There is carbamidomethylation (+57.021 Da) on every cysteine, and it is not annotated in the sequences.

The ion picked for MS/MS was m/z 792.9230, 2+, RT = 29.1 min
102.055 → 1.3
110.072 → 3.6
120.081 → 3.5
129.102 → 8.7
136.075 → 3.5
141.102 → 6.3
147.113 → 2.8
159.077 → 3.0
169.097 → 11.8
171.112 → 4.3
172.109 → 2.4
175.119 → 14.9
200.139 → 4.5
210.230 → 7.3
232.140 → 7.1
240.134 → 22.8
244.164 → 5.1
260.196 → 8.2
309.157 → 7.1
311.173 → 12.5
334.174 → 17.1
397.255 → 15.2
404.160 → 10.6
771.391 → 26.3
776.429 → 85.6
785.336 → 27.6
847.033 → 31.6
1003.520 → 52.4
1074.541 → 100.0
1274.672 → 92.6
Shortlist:
- APAASLADSFKEHLK (99%)
Modifications: none
Formula: C71H113N19O22
Calculated monoisotopic mass: 1583.8308 Da
Mass error: +0.4 ppm
Backbone bonds with an ion: 7 of 14
Protein: Aconitate hydratase, mitochondrial (CHLRE_01g042750v5, A0A2K3E7I5)
Location: 354-368
Protein's organism: Chlamydomonas reinhardtii
Observed mass: 1583.831 Da
Peaks accounted for: imm. E at 102.055; imm. H at 110.072; imm. F at 120.081; y1-18 at 129.102; a2 at 141.102; y1 at 147.113; int AS at 159.077; b2 at 169.097; b3 at 240.134; y2 at 260.196; b4 at 311.173; y3 at 397.255; y8 at 1003.520; y11 at 1274.672

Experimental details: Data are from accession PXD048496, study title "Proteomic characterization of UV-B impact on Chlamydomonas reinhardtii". Sample from Chlamydomonas reinhardtii. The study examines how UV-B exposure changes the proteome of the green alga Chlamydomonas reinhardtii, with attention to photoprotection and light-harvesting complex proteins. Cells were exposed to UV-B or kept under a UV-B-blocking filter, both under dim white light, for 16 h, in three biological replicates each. Experimental condition: material: cells, membrane-enriched pellet; treatment: control (UV-B blocked); time: 16 h; medium: High Salt Medium. Enzymatic digestion was performed using trypsin. Mass spectrometer: Q Exactive HF.